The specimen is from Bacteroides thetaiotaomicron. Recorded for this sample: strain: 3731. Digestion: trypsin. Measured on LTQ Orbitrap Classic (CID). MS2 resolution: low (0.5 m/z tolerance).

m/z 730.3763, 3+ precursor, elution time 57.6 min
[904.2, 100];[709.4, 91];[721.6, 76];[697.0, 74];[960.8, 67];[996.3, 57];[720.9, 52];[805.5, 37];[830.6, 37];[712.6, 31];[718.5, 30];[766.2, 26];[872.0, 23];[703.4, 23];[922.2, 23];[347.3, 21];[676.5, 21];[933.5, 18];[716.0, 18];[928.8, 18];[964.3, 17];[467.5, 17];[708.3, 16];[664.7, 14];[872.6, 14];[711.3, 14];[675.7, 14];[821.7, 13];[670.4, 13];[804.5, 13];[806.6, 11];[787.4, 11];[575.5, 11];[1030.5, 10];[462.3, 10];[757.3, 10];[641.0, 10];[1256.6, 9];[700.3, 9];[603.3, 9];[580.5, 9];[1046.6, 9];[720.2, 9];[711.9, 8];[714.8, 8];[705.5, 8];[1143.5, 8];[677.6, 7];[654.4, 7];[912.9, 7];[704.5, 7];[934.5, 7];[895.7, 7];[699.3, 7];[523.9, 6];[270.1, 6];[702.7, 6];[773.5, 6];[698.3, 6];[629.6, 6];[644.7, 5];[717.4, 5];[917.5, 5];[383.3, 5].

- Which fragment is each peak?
  347.3  y(3)+
462.3  y(4)+
575.5  y(5)+
676.5  y(6)+
805.5  y(7)+
933.5  y(8)+
1046.6  y(9)+
523.9  y(9)++
580.5  y(10)++
709.4  y(12)++
766.2  y(13)++
830.6  y(14)++
904.2  y(15)++
603.3  y(15)+++
960.8  y(16)++
641.0  y(16)+++
996.3  y(17)++
664.7  y(17)+++
697.0  y(18)+++
270.1  b(3)+
383.3  b(4)+
773.5  b(7)+
1030.5  b(9)+
1143.5  b(10)+
1256.6  b(11)+
922.2  b(16)++
787.4  y(7)-H2O+
821.7  y(14)-H2O++
677.6  y(6)+ isotope
806.6  y(7)+ isotope
934.5  y(8)+ isotope

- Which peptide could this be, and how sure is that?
  TPALM(+15.99)ENQEIIKETIDTAR - almost certain

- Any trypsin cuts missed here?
  Missed after K12; count 1.

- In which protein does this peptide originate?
  DUF4199 domain-containing protein (GAN75_01960, A0A7J5K4E7), residues 121 to 139; it is shared, with other genes numbering 2.

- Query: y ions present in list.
  y3, y4, y5, y6, y7, y8, y9, y10, y12, y13, y14, y15, y16, y17 and y18.